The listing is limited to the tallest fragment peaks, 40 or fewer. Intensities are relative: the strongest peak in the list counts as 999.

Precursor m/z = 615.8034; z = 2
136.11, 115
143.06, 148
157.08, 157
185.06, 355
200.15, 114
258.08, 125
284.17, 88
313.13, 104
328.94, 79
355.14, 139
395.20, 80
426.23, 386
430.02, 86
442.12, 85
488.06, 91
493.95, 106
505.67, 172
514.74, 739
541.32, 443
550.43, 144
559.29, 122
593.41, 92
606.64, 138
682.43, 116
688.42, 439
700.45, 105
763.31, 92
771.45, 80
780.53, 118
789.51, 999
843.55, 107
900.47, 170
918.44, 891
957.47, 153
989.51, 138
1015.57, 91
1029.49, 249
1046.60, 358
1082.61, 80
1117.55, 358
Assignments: y1 +R[Label:13C(6)15N(4)] (185.06) | y7 (843.55) | y8 +N (957.47) | y9 +C[Carbamidomethyl] (1117.55) | y9++ (559.29) | b9 (1046.60) | y9-H2O++ (550.43) | b6-NH3 (700.45) | b9-NH3 (1029.49) | precursor-H2O++ (606.64)
Peptide: LC[Carbamidomethyl]NSLEESIR[Label:13C(6)15N(4)]
Estimated confidence: probable, 95%
Competing matches: none found
Mods: carbamidomethylation on C2 and a heavy SILAC label on R10
Formula: C43[13C]6H85N11[15N]4O19S
Theoretical neutral mass: 1229.5950 Da
Share of listed intensity explained: 24%
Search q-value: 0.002
Protein: Regulator of nonsense transcripts 2 (UPF2, Q9HAU5)
Location: 989-998
Measured neutral mass: 1229.592 Da
Order not fixed by the main ion series: S4-I9

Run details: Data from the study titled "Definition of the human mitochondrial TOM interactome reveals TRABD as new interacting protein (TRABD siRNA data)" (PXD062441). The sample was taken from Homo sapiens. Conditions of this sample: strain: HEK293 Flp-In T-REx; material: whole cell lysate; medium: SILAC DMEM high glucose with 10% dialyzed FBS; time: 72 h after siRNA transfection; silac mix: TRABD siRNA versus non-targeting siRNA. Digest: trypsin. Instrument: Orbitrap Ascend, HCD. Expect fragment mass errors of up to 0.5 m/z.